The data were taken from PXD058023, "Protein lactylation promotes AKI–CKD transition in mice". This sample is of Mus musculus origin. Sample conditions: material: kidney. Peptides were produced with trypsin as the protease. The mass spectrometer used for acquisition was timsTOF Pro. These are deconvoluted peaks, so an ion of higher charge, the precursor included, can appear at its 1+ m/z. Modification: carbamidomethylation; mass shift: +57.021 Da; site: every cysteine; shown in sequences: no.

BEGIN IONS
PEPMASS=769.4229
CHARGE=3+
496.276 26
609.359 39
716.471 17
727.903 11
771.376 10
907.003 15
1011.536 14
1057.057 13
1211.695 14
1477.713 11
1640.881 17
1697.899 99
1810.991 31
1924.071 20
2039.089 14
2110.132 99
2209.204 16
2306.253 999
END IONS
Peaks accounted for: y5 at 716.47, y10 at 1211.70, y12++ +QD at 727.90, y13 +W at 1640.88, y14 +G at 1697.90, y15 +L at 1810.99, y16 +L at 1924.07, y17 +D at 2039.09, y18 +A at 2110.13, y19 +V at 2209.20, b5 at 496.28, b6 +L at 609.36, b14 at 1477.71, y17-NH3++ at 1011.54, p at 2306.25
Candidate: PVADLLGWQDTGSHITK[hydroxyisobutyryl]LLR
Estimated confidence: probable, 90%
Modified residues: hydroxyisobutyrylation on K17 | Bonds covered: 11 of 19 | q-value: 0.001 | From protein: Glutamyl aminopeptidase (Enpep, P16406) | Organism: Mus musculus | Order taken from the database: Q9-D10, T11-H14, T16-R20